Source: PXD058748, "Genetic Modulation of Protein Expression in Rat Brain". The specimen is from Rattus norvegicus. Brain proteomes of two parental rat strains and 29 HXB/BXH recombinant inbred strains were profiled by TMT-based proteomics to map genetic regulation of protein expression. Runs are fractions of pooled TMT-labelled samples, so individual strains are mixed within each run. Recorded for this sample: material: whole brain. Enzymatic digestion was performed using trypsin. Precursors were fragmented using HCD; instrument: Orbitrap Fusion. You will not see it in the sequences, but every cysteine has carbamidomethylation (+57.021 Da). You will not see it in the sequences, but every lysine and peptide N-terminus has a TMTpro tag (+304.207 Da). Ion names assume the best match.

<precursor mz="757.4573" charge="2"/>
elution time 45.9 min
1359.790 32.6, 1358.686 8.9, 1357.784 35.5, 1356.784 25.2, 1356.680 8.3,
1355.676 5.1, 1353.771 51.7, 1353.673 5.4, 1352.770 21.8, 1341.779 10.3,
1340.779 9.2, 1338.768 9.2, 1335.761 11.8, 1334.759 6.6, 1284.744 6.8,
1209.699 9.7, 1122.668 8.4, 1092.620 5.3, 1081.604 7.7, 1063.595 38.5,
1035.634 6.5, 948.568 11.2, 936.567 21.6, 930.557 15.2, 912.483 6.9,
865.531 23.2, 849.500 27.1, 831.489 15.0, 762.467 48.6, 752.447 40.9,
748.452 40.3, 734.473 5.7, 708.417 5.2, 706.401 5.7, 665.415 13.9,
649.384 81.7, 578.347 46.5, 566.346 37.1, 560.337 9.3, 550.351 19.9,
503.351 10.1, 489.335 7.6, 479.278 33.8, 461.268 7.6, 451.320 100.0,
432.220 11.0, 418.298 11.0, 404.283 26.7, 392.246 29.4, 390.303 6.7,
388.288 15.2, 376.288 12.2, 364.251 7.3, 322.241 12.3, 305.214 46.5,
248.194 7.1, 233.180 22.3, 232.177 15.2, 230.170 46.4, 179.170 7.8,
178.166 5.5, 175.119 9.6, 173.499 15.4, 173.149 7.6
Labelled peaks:
451.320 y1
566.346 y2
665.415 y3
752.447 y4
865.531 y5
936.567 y6
1035.634 y7
1122.668 y8
392.246 b1
479.278 b2
578.347 b3
649.384 b4
762.467 b5
849.500 b6
948.568 b7
1063.595 b8
461.268 b2-18
560.337 b3-18
831.489 b6-18
930.557 b7-18
364.251 a1
550.351 a3
734.473 a5
748.452 p-18^2+
305.214 tag ion
Possible identities:
#1 SSVALSVDK: 99%
Cleavages seen: 8 of 8; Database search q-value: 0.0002; From protein: Microtubule-associated protein 4 (Map4, Q5M7W5); Position in protein: 872-880; Species: Rattus norvegicus; Observed mass: 1512.900 Da